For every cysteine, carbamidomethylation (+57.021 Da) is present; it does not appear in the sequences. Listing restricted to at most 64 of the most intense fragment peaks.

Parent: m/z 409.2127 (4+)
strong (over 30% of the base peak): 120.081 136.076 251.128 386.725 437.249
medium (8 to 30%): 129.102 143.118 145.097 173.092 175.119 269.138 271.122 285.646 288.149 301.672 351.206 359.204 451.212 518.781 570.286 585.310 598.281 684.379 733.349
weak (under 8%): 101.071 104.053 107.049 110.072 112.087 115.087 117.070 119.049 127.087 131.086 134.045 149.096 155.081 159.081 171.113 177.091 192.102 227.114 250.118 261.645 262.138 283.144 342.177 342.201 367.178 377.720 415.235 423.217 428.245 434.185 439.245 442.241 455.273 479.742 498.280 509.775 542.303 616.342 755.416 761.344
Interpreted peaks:
136.08: Y immonium
120.08: F immonium
437.25: y8²⁺
386.73: y7²⁺
598.28: b4
585.31: y5-NH3
351.21: y6²⁺
570.29: a4
271.12: b2-NH3
288.15: b2
359.20: y3
143.12: int. AV-CO
451.21: b3
145.10: int. TA-CO
301.67: y5²⁺
175.12: y1
173.09: int. TA
518.78: y9²⁺
733.35: a5
684.38: y6-NH3
509.78: y9-H2O²⁺
761.34: b5
104.05: M immonium
112.09: R-NH3 immonium
423.22: a3
428.25: y8-H2O²⁺
342.18: y3-NH3
434.19: b3-NH3
171.11: int. AV
755.42: y7-NH3
155.08: int. TA-H2O
342.20: y6-H2O²⁺
498.28: y4-NH3
377.72: y7-H2O²⁺
Sequence: MRYFYTAVSRPSR (very strong)
Molecular formula: C73H112N22O19S; Error: +1.4 ppm; Bond coverage: 9 of 12

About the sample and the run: Material from Homo sapiens was analysed. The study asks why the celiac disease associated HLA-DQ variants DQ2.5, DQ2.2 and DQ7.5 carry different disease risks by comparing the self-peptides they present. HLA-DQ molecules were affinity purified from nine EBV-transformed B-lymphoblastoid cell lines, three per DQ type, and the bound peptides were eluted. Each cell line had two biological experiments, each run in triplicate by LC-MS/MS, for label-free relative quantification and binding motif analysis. HLA-DQ was affinity purified with anti-DQ antibody SPV-L3, and peptides were acid eluted and desalted on C18 tips. Analysis used nano-LC on a PepMap C18 15 cm column with a 45 min gradient, Q Exactive data-dependent MS/MS, and MaxQuant label-free quantification. Conditions of this sample: strain: EBV-transformed B-lymphoblastoid cell line; material: cells; medium: RPMI with 10% fetal calf serum; extract: HLA-DQ bound peptides, anti-DQ affinity purification and acid elution; method: nano-LC C18, Q Exactive data-dependent acquisition, positive mode. Precursors were fragmented using HCD.